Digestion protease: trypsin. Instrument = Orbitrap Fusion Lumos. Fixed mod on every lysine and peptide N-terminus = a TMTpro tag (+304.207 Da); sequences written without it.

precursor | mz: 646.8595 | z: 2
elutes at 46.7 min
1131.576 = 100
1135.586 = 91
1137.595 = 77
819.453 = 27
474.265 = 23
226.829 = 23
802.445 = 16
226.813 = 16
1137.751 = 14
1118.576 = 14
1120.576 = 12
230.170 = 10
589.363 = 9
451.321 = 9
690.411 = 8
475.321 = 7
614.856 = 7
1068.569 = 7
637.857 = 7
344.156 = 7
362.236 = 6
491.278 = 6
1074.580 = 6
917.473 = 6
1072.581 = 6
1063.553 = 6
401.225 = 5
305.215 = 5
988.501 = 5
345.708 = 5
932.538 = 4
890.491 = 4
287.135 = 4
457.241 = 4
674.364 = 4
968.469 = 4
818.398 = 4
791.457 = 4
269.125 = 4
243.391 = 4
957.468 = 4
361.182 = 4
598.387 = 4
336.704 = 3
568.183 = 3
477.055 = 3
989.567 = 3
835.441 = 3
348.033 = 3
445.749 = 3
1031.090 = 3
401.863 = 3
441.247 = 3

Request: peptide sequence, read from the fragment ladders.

The precursor ion at m/z 646.8595 carries charge 2+, so its neutral mass is 1291.704 Da.

For the y series, read from the C-terminus and start from water plus a proton (19.018):
y(n) 361.182: +342.164 = possibly R + W (order not shown)
y(n) 474.265: +113.083 = L/I
y(n) 818.398: +344.133 = a stretch of undetermined residues
Mass difference, last y ion to MH+: 474.31 = possibly A + V, or G + L/I, after taking off the terminal +304.21 (order not shown)

Here is the b series, read from the N-terminus and starting from a proton (1.007):
b1 362.236: +361.229 = G with the terminal +304.21
b2 475.321: +113.085 = L/I
b3 589.363: +114.042 = N
b4 690.411: +101.048 = T
b5 819.453: +129.042 = E
b6 932.538: +113.085 = L/I
b7 989.567: +57.029 = G
Subtracting water and the last b ion from MH+: 285.13 = possibly E + R, or V + W (order not shown)

Result: GLNTELG[285.13 Da], incomplete where a mass is shown. Read L as L or I.

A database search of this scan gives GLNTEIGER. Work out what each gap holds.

- ER: calculated 285.144, observed 285.13
The peptide's calculated mass is 1291.706 Da.

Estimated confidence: 99%
Fragment assignments:
819.453 b5
474.265 y4
589.363 b3
690.411 b4
475.321 b2
637.857 prec-H2O 2+
344.156 y3-NH3
362.236 b1
305.215 tag ion
932.538 b6
287.135 y2-NH3
457.241 y4-NH3
818.398 y7
791.457 a5
361.182 y3
989.567 b7